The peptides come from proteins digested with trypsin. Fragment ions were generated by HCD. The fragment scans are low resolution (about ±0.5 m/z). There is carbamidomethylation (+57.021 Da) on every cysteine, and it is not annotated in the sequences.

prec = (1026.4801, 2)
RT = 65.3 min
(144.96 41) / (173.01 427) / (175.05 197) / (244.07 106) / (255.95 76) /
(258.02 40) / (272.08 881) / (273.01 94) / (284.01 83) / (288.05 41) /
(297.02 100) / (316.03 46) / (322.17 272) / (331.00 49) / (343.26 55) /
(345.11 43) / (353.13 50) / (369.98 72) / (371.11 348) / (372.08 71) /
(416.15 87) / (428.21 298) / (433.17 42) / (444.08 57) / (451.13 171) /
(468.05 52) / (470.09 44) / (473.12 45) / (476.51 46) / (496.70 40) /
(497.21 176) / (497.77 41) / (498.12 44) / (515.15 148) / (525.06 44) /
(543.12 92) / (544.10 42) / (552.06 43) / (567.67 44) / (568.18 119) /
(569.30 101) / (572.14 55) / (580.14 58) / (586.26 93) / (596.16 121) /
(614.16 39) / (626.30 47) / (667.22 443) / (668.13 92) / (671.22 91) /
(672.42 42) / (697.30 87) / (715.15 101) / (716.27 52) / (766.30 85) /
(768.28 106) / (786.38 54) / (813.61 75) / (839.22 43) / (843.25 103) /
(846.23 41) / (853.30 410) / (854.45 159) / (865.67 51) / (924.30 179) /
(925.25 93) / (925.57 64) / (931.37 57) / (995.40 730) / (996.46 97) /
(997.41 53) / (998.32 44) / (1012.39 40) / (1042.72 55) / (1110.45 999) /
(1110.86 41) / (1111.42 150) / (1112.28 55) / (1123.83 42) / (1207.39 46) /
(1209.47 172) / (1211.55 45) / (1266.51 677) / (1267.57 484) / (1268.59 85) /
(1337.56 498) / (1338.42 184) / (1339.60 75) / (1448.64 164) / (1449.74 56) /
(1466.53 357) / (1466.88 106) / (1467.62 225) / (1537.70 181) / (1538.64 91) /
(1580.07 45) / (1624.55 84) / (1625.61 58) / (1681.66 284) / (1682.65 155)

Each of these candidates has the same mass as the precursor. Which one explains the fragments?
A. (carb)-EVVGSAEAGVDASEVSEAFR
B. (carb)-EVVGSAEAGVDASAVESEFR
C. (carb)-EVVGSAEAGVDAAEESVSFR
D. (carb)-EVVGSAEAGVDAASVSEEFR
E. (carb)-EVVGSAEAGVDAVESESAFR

D.

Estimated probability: 85%
Identified fragments: {"144.96": "a1", "173.01": "b1", "175.05": "y1", "244.07": "a2", "272.08": "b2", "322.17": "y2", "343.26": "a3", "353.13": "b3-18", "371.11": "b3", "372.08": "b3 13C", "428.21": "b4", "433.17": "y3-18", "451.13": "y3", "497.21": "b5-18", "515.15": "b5", "568.18": "b6-18", "580.14": "y4", "586.26": "b6", "596.16": "y11-18^2", "667.22": "y5", "668.13": "y5 13C", "697.30": "b7-18", "715.15": "b7", "716.27": "b7 13C", "766.30": "y6", "768.28": "b8-18", "786.38": "b8", "843.25": "b9", "853.30": "y7", "854.45": "y7 13C", "924.30": "y8", "925.25": "y8 13C", "995.40": "y9", "996.46": "y9 13C", "1110.45": "y10", "1209.47": "y11", "1266.51": "y12", "1267.57": "y12 13C", "1337.56": "y13", "1338.42": "y13 13C", "1448.64": "y14-18", "1449.74": "y14-18 13C", "1466.53": "y14", "1537.70": "y15", "1538.64": "y15 13C", "1624.55": "y16", "1625.61": "y16 13C", "1681.66": "y17", "1682.65": "y17 13C"}